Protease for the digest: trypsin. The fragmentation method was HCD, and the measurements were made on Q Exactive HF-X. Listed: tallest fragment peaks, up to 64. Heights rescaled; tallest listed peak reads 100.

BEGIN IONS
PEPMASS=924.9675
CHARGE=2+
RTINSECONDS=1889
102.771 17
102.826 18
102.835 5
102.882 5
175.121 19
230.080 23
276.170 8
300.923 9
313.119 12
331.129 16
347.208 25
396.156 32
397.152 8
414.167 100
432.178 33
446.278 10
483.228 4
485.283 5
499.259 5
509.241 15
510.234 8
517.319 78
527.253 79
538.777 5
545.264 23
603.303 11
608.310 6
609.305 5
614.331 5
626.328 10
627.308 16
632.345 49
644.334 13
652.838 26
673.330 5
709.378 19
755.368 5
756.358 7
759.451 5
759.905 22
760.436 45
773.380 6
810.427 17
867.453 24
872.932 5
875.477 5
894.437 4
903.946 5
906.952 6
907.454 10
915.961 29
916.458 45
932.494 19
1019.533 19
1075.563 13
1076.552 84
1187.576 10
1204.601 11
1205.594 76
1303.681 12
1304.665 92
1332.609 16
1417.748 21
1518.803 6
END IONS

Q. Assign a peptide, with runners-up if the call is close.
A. DNTTIVEGSGDKN(deam)AVATR
P(correct): 99%
Not ruled out: none in contention

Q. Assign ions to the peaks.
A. y1 = 175.12 | b2 = 230.08 | y2 = 276.17 | b3-H2O = 313.12 | b3 = 331.13 | y3 = 347.21 | b4-H2O = 414.17 | b4 = 432.18 | y4 = 446.28 | y5 = 517.32 | b5-H2O = 527.25 | y11++ = 538.78 | b5 = 545.26 | y12++ = 603.30 | y6-H2O = 614.33 | b6-H2O = 626.33 | b6-NH3 = 627.31 | y6 = 632.35 | b6 = 644.33 | y13++ = 652.84 | y14++ = 709.38 | b7-H2O = 755.37 | b7-NH3 = 756.36 | y15++ = 759.91 | y7 = 760.44 | b7 = 773.38 | y16++ = 810.43 | y17++ = 867.45 | y8 = 875.48 | precursor-H2O++ = 915.96 | precursor-NH3++ = 916.46 | y9 = 932.49 | y10 = 1019.53 | y11 = 1076.55 | y12-H2O = 1187.58 | y12 = 1205.59 | y13 = 1304.67 | b13 = 1332.61 | y14 = 1417.75 | y15 = 1518.80

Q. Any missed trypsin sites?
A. The count is 1, after K12.

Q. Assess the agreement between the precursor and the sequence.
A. Against the calculated m/z of 924.9503, the error is +18.6 ppm.

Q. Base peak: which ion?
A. Peak at m/z 414.167, assigned b4-H2O: the first 4 residues (DNTT), charge 1+ after loss of water.